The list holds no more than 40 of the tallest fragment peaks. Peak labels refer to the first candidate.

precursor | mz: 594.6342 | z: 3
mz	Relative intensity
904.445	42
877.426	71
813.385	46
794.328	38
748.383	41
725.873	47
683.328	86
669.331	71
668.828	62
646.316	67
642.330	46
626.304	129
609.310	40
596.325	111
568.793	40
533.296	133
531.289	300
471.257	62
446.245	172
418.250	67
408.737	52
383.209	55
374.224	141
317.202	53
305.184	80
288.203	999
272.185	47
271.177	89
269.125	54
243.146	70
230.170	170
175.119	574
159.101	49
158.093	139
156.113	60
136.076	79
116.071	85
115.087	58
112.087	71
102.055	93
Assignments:
- immonium E, 102.055
- immonium R-NH3, 112.087
- immonium Y, 136.076
- y1-NH3, 158.093
- y1, 175.119
- cleaved tag, 230.170
- b1, 317.202
- b4^2, 383.209
- a2, 418.250
- b2, 446.245
- y5, 531.289
- b7^2, 568.793
- b3, 609.310
- b8^2, 626.304
- y6, 646.316
- y11^2, 668.828
- y11^2 iso1, 669.331
- b10^2, 683.328
- b4-NH3, 748.383
- b5-NH3, 877.426
Best match: (+229.16)-SEYRELEDGGLER
Confidence: 98%
Could also be: none found
Theoretical neutral mass: 1780.8794 Da | Source protein: Epoxide hydrolase 1 (Ephx1, Q9D379) | Protein's organism: Mus musculus | Measured neutral mass: 1780.881 Da | Residues the ladder does not order: E5-E7, L11-E12

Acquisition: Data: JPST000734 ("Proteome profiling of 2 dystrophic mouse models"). Material from Mus musculus was analysed. The sample was digested using trypsin. For these measurements the instrument was Q Exactive and fragmentation was done by HCD.